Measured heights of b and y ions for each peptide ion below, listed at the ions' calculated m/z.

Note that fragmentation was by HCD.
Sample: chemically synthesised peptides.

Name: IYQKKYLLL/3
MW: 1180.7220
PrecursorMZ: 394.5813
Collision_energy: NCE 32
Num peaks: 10
132.102 100 y1
245.186 20 y2
277.155 25 b2
412.737 14 b6(2+)
469.279 14 b7(2+)
534.826 12 y8(2+)
661.403 27 b5
777.523 12 y6
824.466 28 b6
937.551 26 b7

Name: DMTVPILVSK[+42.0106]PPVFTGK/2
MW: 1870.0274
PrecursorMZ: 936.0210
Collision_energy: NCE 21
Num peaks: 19
204.134 2 y2
247.075 1 b2
305.182 4 y3
348.122 14 b3
447.191 11 b4
452.250 7 y4
648.372 2 y6
657.328 2 b6
712.929 100 y13(2+)
745.424 45 y7
762.463 8 y14(2+)
770.412 5 b7
869.480 8 b8
915.530 9 y8
1002.562 28 y9
1101.630 17 y10
1126.618 6 b10
1214.714 10 y11
1424.851 71 y13

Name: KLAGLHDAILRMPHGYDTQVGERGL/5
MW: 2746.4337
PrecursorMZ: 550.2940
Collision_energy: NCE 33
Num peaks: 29
132.102 1 y1
242.186 3 b2
266.148 2 y5(2+)
310.698 2 b6(2+)
313.223 1 b3
315.682 4 y6(2+)
345.224 6 y3
368.211 3 b7(2+)
403.730 3 b8(2+)
440.592 2 b12(3+)
474.267 8 y4
483.329 3 b5
518.629 5 b14(3+)
531.289 100 y5
537.636 8 b15(3+)
591.991 3 b16(3+)
594.864 2 b11(2+)
630.357 57 y6
660.384 3 b12(2+)
664.016 10 b18(3+)
706.702 4 b19(3+)
708.911 1 b13(2+)
735.415 2 b7
758.416 2 y7
777.440 4 b14(2+)
805.951 2 b15(2+)
806.452 2 b8
944.996 2 b17(2+)
995.520 2 b18(2+)

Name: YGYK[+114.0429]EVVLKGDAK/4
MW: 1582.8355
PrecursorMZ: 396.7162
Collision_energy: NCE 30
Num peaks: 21
147.113 34 y1
218.150 100 y2
221.092 20 b2
259.650 8 y5(2+)
316.192 23 y6(2+)
365.727 29 y7(2+)
384.155 6 b3
390.198 50 y4
415.261 16 y8(2+)
455.258 17 y11(3+)
474.265 3 y12(3+)
479.782 10 y9(2+)
518.293 65 y5
600.851 8 y10(2+)
631.377 56 y6
682.383 4 y11(2+)
730.446 25 y7
755.336 7 b5
829.514 14 y8
854.404 3 b6
958.557 8 y9

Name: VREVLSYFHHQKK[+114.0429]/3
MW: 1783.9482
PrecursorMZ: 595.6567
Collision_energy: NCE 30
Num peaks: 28
256.177 7 b2
261.156 56 y1
327.688 38 y4(2+)
342.706 3 b6(2+)
385.219 3 b3
389.251 32 y2
396.217 48 y5(2+)
424.237 2 b7(2+)
469.751 16 y6(2+)
484.288 10 b4
517.309 26 y3
551.283 7 y7(2+)
566.301 45 b9(2+)
594.799 9 y8(2+)
634.830 28 b10(2+)
651.341 3 y9(2+)
654.368 100 y4
684.404 31 b6
698.860 46 b11(2+)
700.875 3 y10(2+)
762.907 65 b12(2+)
765.397 15 y11(2+)
791.427 35 y5
847.467 65 b7
938.495 9 y6
994.536 88 b8
1131.595 45 b9
1268.653 4 b10

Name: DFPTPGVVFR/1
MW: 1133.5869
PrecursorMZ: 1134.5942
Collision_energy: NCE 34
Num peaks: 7
175.119 28 y1
263.103 4 b2
322.187 6 y2
674.398 7 y6
813.414 3 b8
872.499 6 y8
1019.567 100 y9

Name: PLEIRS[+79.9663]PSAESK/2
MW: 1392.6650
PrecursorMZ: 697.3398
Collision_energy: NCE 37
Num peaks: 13
147.113 40 y1
211.144 36 b2
234.145 100 y2
340.187 29 b3
363.187 11 y3
434.225 14 y4
453.271 4 b4
521.257 6 y5
609.372 16 b5
618.309 36 y6
1031.492 5 b9
1054.493 5 y9
1160.535 8 b10

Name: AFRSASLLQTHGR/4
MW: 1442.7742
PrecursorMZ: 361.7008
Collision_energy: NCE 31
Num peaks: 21
175.119 17 y1
185.103 13 y3(2+)
219.113 2 b2
232.140 25 y2
235.627 9 y4(2+)
299.656 6 y5(2+)
356.198 26 y6(2+)
357.196 2 y10(3+)
369.199 43 y3
375.214 13 b3
412.741 6 y7(2+)
456.257 3 y8(2+)
458.253 6 y12(3+)
462.246 17 b4
470.247 100 y4
533.283 12 b5
535.291 2 y10(2+)
598.306 80 y5
620.315 24 b6
711.390 28 y6
733.399 5 b7

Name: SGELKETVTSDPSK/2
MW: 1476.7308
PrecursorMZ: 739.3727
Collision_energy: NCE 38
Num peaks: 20
145.061 17 b2
147.113 18 y1
234.145 26 y2
274.103 58 b3
331.198 100 y3
387.187 9 b4
446.225 5 y4
515.282 2 b5
533.257 7 y5
546.283 3 y10(2+)
634.304 15 y6
644.325 12 b6
733.373 7 y7
745.373 7 b7
834.420 13 y8
844.441 4 b8
963.463 19 y9
1091.558 10 y10
1147.548 4 b11
1204.642 2 y11

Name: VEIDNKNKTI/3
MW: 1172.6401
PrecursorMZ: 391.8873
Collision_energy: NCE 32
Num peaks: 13
132.102 90 y1
229.118 77 b2
233.150 100 y2
302.195 12 y5(2+)
359.216 42 y6(2+)
361.245 60 y3
416.730 35 y7(2+)
473.272 40 y8(2+)
475.287 75 y4
537.793 12 y9(2+)
603.382 29 y5
717.425 27 y6
832.452 58 y7

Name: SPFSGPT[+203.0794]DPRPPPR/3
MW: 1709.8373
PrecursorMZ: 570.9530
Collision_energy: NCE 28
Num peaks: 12
185.092 7 b2
332.160 4 b3
360.219 100 y6(2+)
419.193 3 b4
466.277 5 y4
476.214 2 b5
618.323 5 y9(2+)
646.833 10 y10(2+)
690.349 16 y11(2+)
719.431 20 y6
763.884 10 y12(2+)
992.421 1 b8